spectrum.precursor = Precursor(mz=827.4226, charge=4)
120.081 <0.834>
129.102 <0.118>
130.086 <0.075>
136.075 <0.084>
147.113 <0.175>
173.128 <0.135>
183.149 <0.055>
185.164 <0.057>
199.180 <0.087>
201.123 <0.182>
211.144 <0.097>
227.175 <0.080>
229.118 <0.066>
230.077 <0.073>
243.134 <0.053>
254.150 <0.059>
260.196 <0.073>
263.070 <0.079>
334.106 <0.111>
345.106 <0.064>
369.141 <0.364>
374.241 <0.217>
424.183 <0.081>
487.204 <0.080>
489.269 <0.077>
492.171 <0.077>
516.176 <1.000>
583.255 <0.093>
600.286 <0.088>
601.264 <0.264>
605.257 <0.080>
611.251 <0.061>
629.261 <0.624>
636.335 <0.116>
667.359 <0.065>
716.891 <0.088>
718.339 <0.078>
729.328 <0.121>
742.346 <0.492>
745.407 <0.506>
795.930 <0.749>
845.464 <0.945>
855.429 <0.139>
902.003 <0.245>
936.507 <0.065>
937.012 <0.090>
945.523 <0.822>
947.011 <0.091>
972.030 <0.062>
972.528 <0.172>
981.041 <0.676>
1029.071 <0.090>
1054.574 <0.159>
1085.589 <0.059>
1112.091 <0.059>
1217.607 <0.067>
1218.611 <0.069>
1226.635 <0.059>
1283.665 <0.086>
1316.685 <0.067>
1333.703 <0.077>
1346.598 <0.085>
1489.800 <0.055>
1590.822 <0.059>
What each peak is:
mz,ion
147.113,y1 +K
260.196,y2 +L
374.241,y3 +N
489.269,y4 +D
636.335,y5 +F
1333.703,y11
667.359,y11++
716.891,y12++ +V
1489.800,y13 +G
745.407,y13++
795.930,y14++ +T
845.464,y15++ +V
902.003,y16++ +I
945.523,y17++ +S
981.041,y18++ +A
1054.574,y19++ +F
1226.635,y22++ +DDN
369.141,b4
516.176,b5 +M[+15.9949]
629.261,b6 +I
742.346,b7 +L
855.429,b8 +L
1346.598,b12
129.102,y1-H2O
130.086,y1-NH3
1316.685,y11-NH3
936.507,y17-H2O++
937.012,y17-NH3++
972.030,y18-H2O++
972.528,y18-NH3++
1217.607,y22-H2O++
611.251,b6-H2O
601.264,a6
173.128,int(SI-CO)
199.180,int(IL-CO)
201.123,int(SI)
227.175,int(IL)
229.118,int(LD)
230.077,int(DN)
263.070,int(DM[+15.9949])
334.106,int(ADM[+15.9949])
345.106,int(DDN)
492.171,int(DDNF)
120.081,imm. F
Putative peptide: [-17.0265]-QAADM[+15.9949]ILLDDNFASIVTGVEEGRLIFDNLK
Est. probability: 99%
Alternatives: -
Calculated mass: 3305.6490 Da
Mass error: +3.7 ppm
Bond coverage: 19 of 29
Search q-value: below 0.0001
Order not shown by the fragments: Q1-D4, D9-N11, E20-I25

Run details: Sample organism: Mus musculus. Sample conditions: strain: C57BL/10J; extract: SDS lysate, MED FASP LysC and trypsin digest. Proteolysis: trypsin. The spectra come from Q Exactive HF, and fragmentation was by HCD.